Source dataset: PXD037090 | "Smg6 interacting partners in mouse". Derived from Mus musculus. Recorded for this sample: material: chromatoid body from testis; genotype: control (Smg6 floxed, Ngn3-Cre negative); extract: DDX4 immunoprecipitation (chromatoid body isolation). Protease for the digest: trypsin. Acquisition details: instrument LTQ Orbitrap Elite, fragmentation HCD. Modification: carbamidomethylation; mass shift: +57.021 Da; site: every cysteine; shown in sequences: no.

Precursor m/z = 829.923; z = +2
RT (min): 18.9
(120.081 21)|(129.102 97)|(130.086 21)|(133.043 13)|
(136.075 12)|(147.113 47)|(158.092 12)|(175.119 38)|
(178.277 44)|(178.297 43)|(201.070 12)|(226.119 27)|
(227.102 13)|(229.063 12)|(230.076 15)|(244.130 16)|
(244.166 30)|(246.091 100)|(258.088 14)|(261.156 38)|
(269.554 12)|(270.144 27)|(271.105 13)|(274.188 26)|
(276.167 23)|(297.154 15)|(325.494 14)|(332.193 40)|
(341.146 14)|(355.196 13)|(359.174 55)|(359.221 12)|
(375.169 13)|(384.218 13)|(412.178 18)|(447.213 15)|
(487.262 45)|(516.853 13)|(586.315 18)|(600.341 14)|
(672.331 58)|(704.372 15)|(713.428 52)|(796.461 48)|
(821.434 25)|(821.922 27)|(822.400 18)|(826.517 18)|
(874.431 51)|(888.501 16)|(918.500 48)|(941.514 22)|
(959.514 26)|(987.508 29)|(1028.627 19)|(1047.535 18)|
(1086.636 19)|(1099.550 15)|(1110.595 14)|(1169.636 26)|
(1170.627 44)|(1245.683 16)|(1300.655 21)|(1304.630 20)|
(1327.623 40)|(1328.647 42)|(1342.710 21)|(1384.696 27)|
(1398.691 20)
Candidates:
* MNLMLDRIPQDANK (very strong, 99%)
Molecular formula: C69H119N21O22S2
Calculated monoisotopic mass: 1657.8280 Da
Bonds covered: 10 of 13
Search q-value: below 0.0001
Protein: Synaptonemal complex protein 2 (Sycp2, Q9CUU3)
Protein positions: 176-189
Species: Mus musculus
Observed mass: 1657.831 Da
Assigned peaks: y1 (147.113), y2 (261.156), y3 (332.193), y4 (447.213), y6 (672.331), y8 (941.514), y10 (1169.636), y11 (1300.655), b2 (246.091), b3 (359.174), b7 (874.431), b8 (987.508), b12 (1398.691), y1-18 (129.102), y1-17 (130.086), y2-17 (244.130), b2-17 (229.063), a8 (959.514), PQD internal (341.146)